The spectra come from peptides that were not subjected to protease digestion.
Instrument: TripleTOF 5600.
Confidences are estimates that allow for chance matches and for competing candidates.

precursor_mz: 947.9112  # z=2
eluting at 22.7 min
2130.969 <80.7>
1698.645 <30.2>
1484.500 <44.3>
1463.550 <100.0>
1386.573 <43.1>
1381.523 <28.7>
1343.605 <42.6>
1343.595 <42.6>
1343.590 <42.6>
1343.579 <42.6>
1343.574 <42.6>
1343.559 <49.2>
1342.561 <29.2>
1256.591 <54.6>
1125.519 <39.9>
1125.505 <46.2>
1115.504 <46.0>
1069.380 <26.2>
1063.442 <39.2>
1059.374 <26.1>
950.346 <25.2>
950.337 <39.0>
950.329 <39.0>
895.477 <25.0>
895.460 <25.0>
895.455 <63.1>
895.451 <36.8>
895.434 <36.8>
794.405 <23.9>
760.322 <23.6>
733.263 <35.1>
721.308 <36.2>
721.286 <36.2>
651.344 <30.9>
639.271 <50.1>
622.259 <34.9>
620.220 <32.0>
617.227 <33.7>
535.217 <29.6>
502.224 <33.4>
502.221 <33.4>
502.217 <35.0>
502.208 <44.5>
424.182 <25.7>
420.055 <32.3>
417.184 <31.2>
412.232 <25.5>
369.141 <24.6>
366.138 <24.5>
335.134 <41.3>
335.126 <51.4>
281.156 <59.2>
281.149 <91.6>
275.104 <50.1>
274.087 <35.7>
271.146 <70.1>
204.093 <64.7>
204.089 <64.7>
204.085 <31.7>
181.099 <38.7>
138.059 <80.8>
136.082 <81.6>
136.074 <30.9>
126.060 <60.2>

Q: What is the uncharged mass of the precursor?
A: 1893.808 Da, the result of (m/z minus 1.00728) times 2.

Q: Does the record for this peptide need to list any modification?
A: Yes - cyclisation to pyroglutamate on the N-terminus.

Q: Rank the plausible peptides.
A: (-17.03)-QPTNQSMDDTREDIYV
Conf.: 0.99

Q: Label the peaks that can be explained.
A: 136.07 -> imm Y, 181.10 -> a_2, 281.15 -> y_2, 424.18 -> b_4, 535.22 -> b_5-NH3, 639.27 -> b_6, 794.41 -> y_6, 895.45 -> y_7, 1125.51 -> y_9, 1343.58 -> y_11

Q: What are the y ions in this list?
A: y2, y6, y7, y9 and y11.